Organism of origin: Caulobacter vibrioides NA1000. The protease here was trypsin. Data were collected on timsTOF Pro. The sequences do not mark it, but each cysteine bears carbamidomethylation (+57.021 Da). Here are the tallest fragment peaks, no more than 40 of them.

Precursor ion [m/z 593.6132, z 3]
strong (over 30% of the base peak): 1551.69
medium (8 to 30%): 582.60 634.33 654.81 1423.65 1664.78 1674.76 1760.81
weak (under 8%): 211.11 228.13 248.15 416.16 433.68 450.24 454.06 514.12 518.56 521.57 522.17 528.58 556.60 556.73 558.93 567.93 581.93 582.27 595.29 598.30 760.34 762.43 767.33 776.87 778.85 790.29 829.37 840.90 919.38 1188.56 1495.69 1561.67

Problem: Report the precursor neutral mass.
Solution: The value is 1777.818 Da, the product of (m/z − 1.00728) and 3.

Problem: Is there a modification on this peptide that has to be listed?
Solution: No modification to report.

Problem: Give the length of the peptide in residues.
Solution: 15 residues in total.

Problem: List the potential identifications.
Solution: NLGADDYMHKPFSQR (0.99)

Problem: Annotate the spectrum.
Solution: {"b2-NH3": 211.11, "b2": 228.13, "y7++": 450.24, "y5": 634.33, "y10++": 654.81, "y6": 762.43, "y11": 1423.65, "y13": 1551.69, "y14": 1664.78}